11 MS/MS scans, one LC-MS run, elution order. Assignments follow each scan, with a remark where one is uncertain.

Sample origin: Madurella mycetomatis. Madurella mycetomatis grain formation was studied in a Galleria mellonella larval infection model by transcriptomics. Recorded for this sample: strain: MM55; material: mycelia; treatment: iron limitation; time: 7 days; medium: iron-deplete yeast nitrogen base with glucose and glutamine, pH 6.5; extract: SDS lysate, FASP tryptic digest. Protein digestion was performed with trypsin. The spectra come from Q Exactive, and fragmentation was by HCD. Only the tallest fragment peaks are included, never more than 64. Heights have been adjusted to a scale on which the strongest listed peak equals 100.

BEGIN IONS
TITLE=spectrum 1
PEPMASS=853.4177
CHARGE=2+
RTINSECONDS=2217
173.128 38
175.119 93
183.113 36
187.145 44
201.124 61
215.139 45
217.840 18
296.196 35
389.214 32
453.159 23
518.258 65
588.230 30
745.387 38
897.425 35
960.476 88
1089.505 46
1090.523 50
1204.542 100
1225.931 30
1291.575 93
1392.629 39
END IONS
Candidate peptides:
* VTLTSN(+0.98)ENTNIEVDR | near certain, 99%
Formula: C69H116N20O30 | Share of listed intensity explained: 78% | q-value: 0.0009 | Species: Madurella mycetomatis | Order not fixed by the main ion series: V1-T2, N6-E7, N8-T9, N10-I11, V13-D14
Peak identities: 1204.542 y10+, 1291.575 y11+, 175.119 y1+, 960.476 y8+, 518.258 y4+, 201.124 b2+, 215.139 int(TL), 187.145 int(TL-CO), 1392.629 y12+, 745.387 y6+, 173.128 a2+, 183.113 b2-H2O+, 296.196 b3-H2O+, 389.214 y3+

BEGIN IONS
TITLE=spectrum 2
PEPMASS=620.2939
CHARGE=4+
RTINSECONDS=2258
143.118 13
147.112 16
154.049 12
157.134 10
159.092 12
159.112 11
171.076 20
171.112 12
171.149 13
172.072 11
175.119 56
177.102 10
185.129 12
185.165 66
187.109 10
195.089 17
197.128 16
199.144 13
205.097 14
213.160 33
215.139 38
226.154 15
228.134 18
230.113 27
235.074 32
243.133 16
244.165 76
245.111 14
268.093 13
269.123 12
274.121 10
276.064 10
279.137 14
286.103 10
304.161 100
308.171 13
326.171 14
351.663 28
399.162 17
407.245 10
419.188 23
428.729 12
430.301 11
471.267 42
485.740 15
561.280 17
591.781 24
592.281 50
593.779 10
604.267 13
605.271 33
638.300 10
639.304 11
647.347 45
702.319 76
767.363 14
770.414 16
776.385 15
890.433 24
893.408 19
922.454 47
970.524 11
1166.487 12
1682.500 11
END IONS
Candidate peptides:
* IVIN(+0.98)DHC(+57.02)LREPGQENPWDER | toss-up, 45%
* IVINDHC(+57.02)LREPGQENPWDER picked at isotope +1 | long shot, 35%
* something else | long shot, 20%
The extra dalton could be deamidation or an isotope peak.
Species: Madurella mycetomatis
Peak identities, taking the likeliest candidate: 304.161 y2+, 702.319 y5+, 185.165 a2+, 175.119 y1+, 605.271 y4+, 213.160 b2+, 351.663 y5++, 419.188 y3+, 893.408 y14++, 159.092 imm. W

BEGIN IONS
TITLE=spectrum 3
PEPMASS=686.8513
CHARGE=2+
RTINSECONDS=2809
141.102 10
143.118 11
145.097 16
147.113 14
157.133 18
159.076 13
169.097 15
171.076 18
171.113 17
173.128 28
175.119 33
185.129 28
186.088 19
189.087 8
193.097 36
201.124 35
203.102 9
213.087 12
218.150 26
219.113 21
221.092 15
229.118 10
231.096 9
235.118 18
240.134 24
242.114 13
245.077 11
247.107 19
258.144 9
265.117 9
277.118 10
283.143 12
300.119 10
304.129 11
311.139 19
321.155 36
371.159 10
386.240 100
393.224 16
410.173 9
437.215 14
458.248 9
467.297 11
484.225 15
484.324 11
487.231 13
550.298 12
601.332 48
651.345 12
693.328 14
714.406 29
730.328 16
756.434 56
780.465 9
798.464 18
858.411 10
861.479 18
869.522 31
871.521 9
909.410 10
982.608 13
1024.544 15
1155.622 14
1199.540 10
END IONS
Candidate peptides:
* GAGYYFLGGTPAAK | near certain, 99%
Formula: C65H93N15O18 | Share of listed intensity explained: 28% | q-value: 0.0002 | Species: Madurella mycetomatis | Order not fixed by the main ion series: G1-G3, G8-T10, P11-A12
Peak identities: 386.240 y4+, 601.332 y7+, 201.124 y2-NH3+, 714.406 y8+, 218.150 y2+, 240.134 int(PAA), 186.088 b3+, 861.479 y9+, 1024.544 y10+, 147.113 y1+

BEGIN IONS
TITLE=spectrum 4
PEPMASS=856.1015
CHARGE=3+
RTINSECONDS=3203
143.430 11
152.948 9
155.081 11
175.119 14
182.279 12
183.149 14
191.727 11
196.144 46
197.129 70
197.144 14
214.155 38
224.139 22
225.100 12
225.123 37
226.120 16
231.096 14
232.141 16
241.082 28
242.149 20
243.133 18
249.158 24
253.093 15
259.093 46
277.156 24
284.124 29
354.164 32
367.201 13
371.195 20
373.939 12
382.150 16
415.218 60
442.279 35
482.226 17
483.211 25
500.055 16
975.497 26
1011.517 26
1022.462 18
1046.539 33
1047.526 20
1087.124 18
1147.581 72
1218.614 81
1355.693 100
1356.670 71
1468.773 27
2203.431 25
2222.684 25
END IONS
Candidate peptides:
* QLEEVVFDHLHATAYQNQPLGR picked at isotope +1 | near certain, 99%
Formula: C114H173N33O35 | Share of listed intensity explained: 58% | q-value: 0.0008 | Species: Madurella mycetomatis | Order not fixed by the main ion series: Q1-L2, E4-H9, Y15-Q18, P19-L20
Peak identities: 1355.693 y12+, 1218.614 y11+, 1147.581 y10+, 259.093 int(EE), 214.155 a2+, 225.123 b2-NH3+, 442.279 y4+, 1046.539 y9+, 354.164 b3-NH3+, 241.082 int(EE-H2O), 1468.773 y13+, 975.497 y8+, 483.211 b4-NH3+, 277.156 y5-NH3++, 224.139 b2-H2O+, 371.195 b3+, 242.149 b2+, 243.133 int(LE), 482.226 b4-H2O+, 226.120 int(QP), 232.141 y2+, 253.093 int(DH), 231.096 int(EE-CO), 175.119 y1+, 225.100 int(DH-CO)

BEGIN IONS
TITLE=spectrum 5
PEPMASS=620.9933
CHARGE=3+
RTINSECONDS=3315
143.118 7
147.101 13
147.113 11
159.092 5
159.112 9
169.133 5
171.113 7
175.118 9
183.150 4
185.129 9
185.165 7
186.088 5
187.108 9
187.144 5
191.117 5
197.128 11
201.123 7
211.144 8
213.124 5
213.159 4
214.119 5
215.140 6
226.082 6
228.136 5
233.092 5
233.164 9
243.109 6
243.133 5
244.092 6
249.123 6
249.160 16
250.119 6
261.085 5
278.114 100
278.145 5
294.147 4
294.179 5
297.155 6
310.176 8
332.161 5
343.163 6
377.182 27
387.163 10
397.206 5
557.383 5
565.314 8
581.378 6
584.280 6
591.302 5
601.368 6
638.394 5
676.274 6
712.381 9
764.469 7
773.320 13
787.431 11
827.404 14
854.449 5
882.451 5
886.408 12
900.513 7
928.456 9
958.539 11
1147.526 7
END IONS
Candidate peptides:
* PGMTRDDLFNINAGIVK | likely, 80%
* something else | long shot, 20%
Peak identities: 773.320 b7+, 886.408 b8+, 958.539 y9-NH3+, 147.113 y1+, 387.163 b4+, 1147.526 b10+, 601.368 y6+, 882.451 y16++

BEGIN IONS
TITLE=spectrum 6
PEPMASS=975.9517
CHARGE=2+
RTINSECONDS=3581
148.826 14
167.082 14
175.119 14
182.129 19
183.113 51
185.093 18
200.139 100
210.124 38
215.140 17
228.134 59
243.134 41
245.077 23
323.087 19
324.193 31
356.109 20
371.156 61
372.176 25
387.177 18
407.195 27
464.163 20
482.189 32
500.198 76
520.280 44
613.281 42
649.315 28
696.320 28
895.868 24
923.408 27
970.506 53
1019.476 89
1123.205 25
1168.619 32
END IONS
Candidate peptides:
* QVLEEDFAPSADEIMEK | very likely, 90%
Formula: C84H131N19O32S | Share of listed intensity explained: 57% | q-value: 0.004 | Species: Madurella mycetomatis | Order not fixed by the main ion series: Q1-V2, L3-A8, P9-D12, M15-K17
Peak identities: 200.139 a2+, 1019.476 y9+, 500.198 int(PSADE), 371.156 int(PSAD), 228.134 b2+, 520.280 y4+, 613.281 int(PSADEI), 210.124 b2-H2O+, 324.193 b3-NH3+, 696.320 b6-H2O+, 649.315 y5+, 407.195 y3+, 372.176 int(LEE)

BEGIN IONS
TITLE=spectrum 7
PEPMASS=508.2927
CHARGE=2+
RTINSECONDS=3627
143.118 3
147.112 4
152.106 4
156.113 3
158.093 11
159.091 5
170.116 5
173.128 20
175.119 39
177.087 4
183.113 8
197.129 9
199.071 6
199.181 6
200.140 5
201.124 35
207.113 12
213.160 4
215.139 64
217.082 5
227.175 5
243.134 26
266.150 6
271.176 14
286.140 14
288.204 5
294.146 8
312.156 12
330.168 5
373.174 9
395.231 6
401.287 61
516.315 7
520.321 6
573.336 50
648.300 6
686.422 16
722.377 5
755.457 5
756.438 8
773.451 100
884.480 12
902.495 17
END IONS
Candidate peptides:
* LESLGDLLR | near certain, 99%
Formula: C44H78N12O15 | Share of listed intensity explained: 84% | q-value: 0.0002 | Species: Madurella mycetomatis | Order not fixed by the main ion series: none
Peak identities: 773.451 y7+, 215.139 a2+, 401.287 y3+, 573.336 y5+, 175.119 y1+, 201.124 int(SL), 243.134 b2+, 173.128 int(SL-CO), 902.495 y8+, 686.422 y6+, 286.140 int(LGD), 271.176 y2-NH3+, 312.156 b3-H2O+, 884.480 y8-H2O+, 158.093 y1-NH3+, 373.174 int(SLGD), 183.113 int(SL-H2O), 516.315 y4+, 199.181 int(LL-CO), 199.071 int(ES-H2O), 288.204 y2+, 217.082 int(ES), 227.175 int(LL), 330.168 b3+

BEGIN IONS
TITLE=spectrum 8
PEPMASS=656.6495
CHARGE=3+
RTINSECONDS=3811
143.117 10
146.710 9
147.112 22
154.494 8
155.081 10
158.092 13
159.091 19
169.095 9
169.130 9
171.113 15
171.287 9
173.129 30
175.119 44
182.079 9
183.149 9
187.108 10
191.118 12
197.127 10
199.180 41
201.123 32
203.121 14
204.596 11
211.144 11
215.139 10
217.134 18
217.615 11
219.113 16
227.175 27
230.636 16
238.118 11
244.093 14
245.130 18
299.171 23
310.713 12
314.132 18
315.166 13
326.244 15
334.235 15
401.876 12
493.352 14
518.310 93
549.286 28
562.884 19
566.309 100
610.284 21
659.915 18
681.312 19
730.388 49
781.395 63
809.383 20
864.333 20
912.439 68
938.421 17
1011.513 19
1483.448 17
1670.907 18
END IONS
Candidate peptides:
* LGSGPTDAQEVMSQPFFR picked at isotope +1 | very likely, 90%
Formula: C86H131N23O28S | Share of listed intensity explained: 37% | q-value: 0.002 | Species: Madurella mycetomatis | Order not fixed by the main ion series: L1-G2, S3-G4, P5-E10, S13-Q14, P15-F17
Peak identities: 566.309 y4+, 912.439 y7+, 781.395 y6+, 175.119 y1+, 549.286 y4-NH3+, 610.284 b7-H2O+, 809.383 b9-H2O+, 1011.513 y8+, 314.132 int(PTD), 938.421 b10-H2O+, 171.113 b2+, 315.166 b4+, 158.092 y1-NH3+, 143.117 a2+

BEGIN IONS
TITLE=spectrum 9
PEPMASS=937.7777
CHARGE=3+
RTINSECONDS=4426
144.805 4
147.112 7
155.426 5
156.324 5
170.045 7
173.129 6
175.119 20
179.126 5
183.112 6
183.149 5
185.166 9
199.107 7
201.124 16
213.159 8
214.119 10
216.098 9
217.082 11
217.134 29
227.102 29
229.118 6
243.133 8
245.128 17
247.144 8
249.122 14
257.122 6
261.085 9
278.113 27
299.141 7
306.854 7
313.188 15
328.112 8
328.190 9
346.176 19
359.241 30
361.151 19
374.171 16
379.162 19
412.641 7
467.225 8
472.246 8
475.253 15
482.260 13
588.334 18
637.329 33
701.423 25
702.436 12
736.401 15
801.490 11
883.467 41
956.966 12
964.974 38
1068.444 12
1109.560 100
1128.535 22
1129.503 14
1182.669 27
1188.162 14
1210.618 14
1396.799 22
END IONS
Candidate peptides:
* LKSEEYEQYGEPFTPEFVYDAIR picked at isotope +1 | very likely, 90%
Formula: C130H184N28O42 | Share of listed intensity explained: 31% | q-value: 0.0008 | Species: Madurella mycetomatis | Order not fixed by the main ion series: L1-F13, P15-E16, Y19-D20, A21-I22
Peak identities: 1109.560 y9+, 883.467 y7+, 637.329 y5+, 359.241 y3+, 175.119 y1+, 346.176 int(PFT), 374.171 int(EPF), 736.401 y6+, 1210.618 y10+

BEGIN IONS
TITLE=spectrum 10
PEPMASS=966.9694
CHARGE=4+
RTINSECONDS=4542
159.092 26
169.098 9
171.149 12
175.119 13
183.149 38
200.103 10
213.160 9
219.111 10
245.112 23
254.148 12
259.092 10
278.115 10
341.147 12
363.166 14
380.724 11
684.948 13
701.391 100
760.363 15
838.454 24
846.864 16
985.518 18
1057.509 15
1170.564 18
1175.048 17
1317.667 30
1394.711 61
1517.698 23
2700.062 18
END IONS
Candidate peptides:
* VVPLPGHTEDHVGYWIADNVFC(+57.02)GDSLFHPSLGTAR picked at isotope +1 | toss-up, 55%
* VVPLPGHTEDHVGYWIADN(+0.98)VFC(+57.02)GDSLFHPSLGTAR | long shot, 5%
* something else | toss-up, 40%
The extra dalton could be deamidation or an isotope peak.
Peak identities, taking the likeliest candidate: 701.391 y7+, 159.092 imm. W, 838.454 y8+, 1517.698 y14+, 985.518 y9+, 175.119 y1+, 171.149 a2+

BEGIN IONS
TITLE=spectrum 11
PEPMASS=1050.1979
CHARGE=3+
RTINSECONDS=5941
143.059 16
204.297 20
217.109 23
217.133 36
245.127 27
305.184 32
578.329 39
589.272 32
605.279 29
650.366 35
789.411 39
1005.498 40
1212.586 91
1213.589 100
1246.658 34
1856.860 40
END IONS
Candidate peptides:
* EVLHVVDTFGDPFIQMLSITDQNIEASK picked at isotope +2 | toss-up, 60%
* something else | toss-up, 40%
Peak identities: 1213.589 b11+ 13C, 1212.586 b11+, 1005.498 y9+, 789.411 y7+, 578.329 b5+, 305.184 y3+